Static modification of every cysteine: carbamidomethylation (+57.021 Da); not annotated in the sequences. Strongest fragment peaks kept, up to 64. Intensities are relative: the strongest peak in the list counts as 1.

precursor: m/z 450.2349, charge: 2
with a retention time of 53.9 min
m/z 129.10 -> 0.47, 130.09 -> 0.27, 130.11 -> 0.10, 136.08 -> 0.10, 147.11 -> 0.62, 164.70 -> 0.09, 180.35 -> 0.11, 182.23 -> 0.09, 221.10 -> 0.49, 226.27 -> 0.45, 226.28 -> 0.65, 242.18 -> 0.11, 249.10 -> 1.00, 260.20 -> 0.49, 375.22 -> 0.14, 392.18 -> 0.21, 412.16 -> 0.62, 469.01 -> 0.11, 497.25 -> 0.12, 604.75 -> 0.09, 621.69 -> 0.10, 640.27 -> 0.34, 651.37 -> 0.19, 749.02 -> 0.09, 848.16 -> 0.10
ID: (-17.03)-QHDYLLK, 90%
Chemical formula: C42H62N10O12
Monoisotopic mass: 898.4549 Da
Error: +0.4 ppm
Explained intensity: 60%
Backbone bonds with an ion: 3 of 6
From protein: F-box domain-containing protein (CHLRE_12g505050v5, A0A2K3D320)
Precursor neutral mass: 898.455 Da
Order taken from the database: Q1-H2, D3-L5
Peak identities:
m/z 129.10 -> 0.47 y(1)-H2O, 130.09 -> 0.27 y(1)-NH3, 130.11 -> 0.10 none, 136.08 -> 0.10 imm Y, 147.11 -> 0.62 y(1), 164.70 -> 0.09 none, 180.35 -> 0.11 none, 182.23 -> 0.09 none, 221.10 -> 0.49 a(2), 226.27 -> 0.45 none, 226.28 -> 0.65 none, 242.18 -> 0.11 y(2)-H2O, 249.10 -> 1.00 b(2), 260.20 -> 0.49 y(2), 375.22 -> 0.14 none, 392.18 -> 0.21 int(DYL), 412.16 -> 0.62 none, 469.01 -> 0.11 none, 497.25 -> 0.12 none, 604.75 -> 0.09 none, 621.69 -> 0.10 none, 640.27 -> 0.34 b(5), 651.37 -> 0.19 y(5), 749.02 -> 0.09 none, 848.16 -> 0.10 none

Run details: Species listed for the study: Synechocystis sp. PCC 6803 and Chlamydomonas reinhardtii. The study identifies interaction partners of the chloroplast protein VIA1 and the thylakoid remodelling factor VIPP1, using FLAG and anti-VIPP1 co-immunoprecipitation with mass spectrometry in Chlamydomonas reinhardtii under standard and high light, in wild type and via1 backgrounds, with bead-only or untagged controls. A FLAG IP of a tagged VIA1 ortholog in Synechocystis sp. PCC 6803 tests conservation. Sample details: extract: co-immunoprecipitation eluate, in-gel trypsin digest. Protease: trypsin. The data were collected using HCD fragmentation.